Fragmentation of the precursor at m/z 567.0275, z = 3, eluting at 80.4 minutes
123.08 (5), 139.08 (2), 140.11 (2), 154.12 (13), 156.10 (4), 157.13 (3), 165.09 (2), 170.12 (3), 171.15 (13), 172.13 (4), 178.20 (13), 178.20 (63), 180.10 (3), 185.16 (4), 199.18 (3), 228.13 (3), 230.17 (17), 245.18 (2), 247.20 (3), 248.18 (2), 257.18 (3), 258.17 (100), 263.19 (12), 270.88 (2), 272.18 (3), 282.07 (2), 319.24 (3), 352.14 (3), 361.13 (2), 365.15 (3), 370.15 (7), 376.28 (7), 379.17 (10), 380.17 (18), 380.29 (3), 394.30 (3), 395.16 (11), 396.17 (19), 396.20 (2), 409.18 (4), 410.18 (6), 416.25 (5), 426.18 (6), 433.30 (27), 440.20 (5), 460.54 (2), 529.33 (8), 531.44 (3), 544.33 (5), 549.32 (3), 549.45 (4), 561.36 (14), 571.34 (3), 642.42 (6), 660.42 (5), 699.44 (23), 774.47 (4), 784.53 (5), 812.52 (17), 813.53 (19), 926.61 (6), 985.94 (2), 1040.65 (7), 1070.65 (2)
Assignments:
m/z 376.28: y1+
m/z 433.30: y2+
m/z 561.36: y3+
m/z 660.42: y4+
m/z 774.47: y5+
m/z 416.25: b1+
m/z 529.33: b2+
m/z 642.42: b3+
m/z 699.44: b4+
m/z 812.52: b5+
m/z 544.33: y3-NH3+
m/z 784.53: a5+
m/z 230.17: intact tag
Plausible peptides:
- [+229.1629]-WLLGLLNVQGK[+229.1629]	99%
Molecular formula: C75[13C]8H137N17[15N]2O18; Theoretical neutral mass: 1698.0598 Da; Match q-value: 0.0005; Neutral mass: 1698.061 Da

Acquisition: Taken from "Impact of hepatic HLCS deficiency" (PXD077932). The sample derives from Mus musculus. Sample conditions: run type: fraction series; material: liver; genotype: Hlcs floxed; time: 24 h fasted; tmt mix: eGFP-injected control and iCre-injected Hlcs liver knockout; fraction: 22. Protease: trypsin. For these measurements the instrument was Orbitrap Fusion Lumos and fragmentation was done by HCD.